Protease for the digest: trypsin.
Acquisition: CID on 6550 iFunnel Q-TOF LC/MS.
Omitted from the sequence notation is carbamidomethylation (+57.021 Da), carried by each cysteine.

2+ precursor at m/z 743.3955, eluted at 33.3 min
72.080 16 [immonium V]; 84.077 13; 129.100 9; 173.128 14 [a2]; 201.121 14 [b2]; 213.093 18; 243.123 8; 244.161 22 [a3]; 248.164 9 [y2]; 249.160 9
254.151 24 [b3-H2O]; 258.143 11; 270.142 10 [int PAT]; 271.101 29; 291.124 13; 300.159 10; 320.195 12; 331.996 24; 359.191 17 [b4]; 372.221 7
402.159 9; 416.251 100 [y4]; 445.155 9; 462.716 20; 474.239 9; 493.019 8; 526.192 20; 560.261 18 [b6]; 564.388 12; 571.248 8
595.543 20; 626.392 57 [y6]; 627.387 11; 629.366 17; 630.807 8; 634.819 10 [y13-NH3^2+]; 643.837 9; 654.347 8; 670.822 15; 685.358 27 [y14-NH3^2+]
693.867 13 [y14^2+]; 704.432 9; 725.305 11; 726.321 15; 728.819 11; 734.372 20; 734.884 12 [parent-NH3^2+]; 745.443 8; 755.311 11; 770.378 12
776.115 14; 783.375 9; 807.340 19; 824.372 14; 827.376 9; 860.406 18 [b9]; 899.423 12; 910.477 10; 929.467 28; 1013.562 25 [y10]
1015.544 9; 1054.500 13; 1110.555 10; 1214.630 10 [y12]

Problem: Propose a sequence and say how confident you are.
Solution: VTASNSNSVPIPATK
Confidence: 90%

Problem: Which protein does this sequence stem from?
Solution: Biotin carboxyl carrier protein of acetyl-CoA carboxylase (L484_021010, W9R4P6, Morus notabilis), residues 62 to 76.